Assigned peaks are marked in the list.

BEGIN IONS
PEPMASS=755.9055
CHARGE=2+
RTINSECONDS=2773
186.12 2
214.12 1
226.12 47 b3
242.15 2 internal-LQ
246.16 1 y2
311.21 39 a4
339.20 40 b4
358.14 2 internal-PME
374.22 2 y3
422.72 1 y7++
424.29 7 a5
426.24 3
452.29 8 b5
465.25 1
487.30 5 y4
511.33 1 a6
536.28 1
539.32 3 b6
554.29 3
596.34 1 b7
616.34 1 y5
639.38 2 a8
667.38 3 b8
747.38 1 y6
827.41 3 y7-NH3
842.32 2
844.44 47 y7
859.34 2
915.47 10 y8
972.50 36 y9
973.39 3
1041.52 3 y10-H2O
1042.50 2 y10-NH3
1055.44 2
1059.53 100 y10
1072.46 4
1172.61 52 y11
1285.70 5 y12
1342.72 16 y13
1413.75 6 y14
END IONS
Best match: PAGLISGAPMELQAR (confidence 99%)
Modified residues: none; Molecular formula: C65H111N19O20S; Mass error: -0.6 ppm; Matched intensity: 95%; Cleavages seen: 13 of 14; Protein: NADH dehydrogenase [ubiquinone] iron-sulfur protein 4, mitochondrial (CTHT_0039340, G0S3Y7); Peptide ends: one end was not made by the enzyme

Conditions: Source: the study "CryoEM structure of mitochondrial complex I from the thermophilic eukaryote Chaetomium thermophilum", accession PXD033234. The sample was sourced from Thermochaetoides thermophila. Recorded for this sample: material: purified mitochondrial complex I. Protein digestion was performed with trypsin. MS/MS on Orbitrap Fusion Lumos, fragmentation by HCD.